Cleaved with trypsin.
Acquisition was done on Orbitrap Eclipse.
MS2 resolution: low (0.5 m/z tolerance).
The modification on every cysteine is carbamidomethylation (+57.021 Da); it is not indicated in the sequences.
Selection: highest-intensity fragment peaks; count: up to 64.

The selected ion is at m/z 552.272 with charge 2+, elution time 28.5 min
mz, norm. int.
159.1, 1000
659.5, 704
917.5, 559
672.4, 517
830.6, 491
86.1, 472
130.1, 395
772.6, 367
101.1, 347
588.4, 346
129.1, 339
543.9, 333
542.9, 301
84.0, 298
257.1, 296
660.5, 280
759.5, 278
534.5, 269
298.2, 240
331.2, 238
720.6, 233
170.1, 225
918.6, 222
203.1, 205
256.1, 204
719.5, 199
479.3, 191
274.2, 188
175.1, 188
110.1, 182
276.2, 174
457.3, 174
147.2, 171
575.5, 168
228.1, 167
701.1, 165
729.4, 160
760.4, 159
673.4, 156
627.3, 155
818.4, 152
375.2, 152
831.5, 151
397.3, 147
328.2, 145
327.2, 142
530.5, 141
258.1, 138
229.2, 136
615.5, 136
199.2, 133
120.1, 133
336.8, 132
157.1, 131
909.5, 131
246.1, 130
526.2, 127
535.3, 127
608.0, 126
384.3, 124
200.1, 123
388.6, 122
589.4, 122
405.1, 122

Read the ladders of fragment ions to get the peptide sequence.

The 2+ precursor at m/z 552.272 corresponds to a neutral mass of 1102.529 Da.

The y ladder begins at 19.018 (water plus a proton) and is read from the C-terminus:
y1 147.2: +128.2 = K/Q
y2 276.2: +129.0 = E
y3 375.2: +99.0 = V
y5 575.5: +200.3 = a mass that would fit A + E, or L/I + S, or T + V
y6 672.4: +96.9 = P
y7 759.5: +87.1 = S
y8 830.6: +71.1 = A
y9 917.5: +86.9 = S
Taking the last y ion from MH+ leaves 186.0 = W

b series read N-terminus first; origin at a proton (1.007):
b2 274.2: +273.2 = a mass that would fit C(+57.02) + L/I, or S + W
b(n) 729.4: +455.2 = a gap (residues unknown)
What remains between the final b ion and the whole peptide (MH+, less water)? 356.1 = a gap (residues unknown)

So far the sequence reads WSASP[200.3]VE(K/Q), with masses in place of the unread parts.

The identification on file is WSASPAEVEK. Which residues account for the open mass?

200.3: AE, 200.080 by calculation
The peptide's calculated mass is 1102.529 Da.

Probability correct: 0.99
Peak identities: [(129.1, "y1-H2O"), (147.2, "y1"), (246.1, "a2"), (256.1, "b2-H2O"), (274.2, "b2"), (276.2, "y2"), (327.2, "b3-H2O"), (336.8, "y6²⁺"), (375.2, "y3"), (542.9, "prec-H2O²⁺"), (575.5, "y5"), (672.4, "y6"), (673.4, "y6 iso1"), (729.4, "b7"), (759.5, "y7"), (760.4, "y7 iso1"), (830.6, "y8"), (831.5, "y8 iso1"), (917.5, "y9"), (918.6, "y9 iso1")]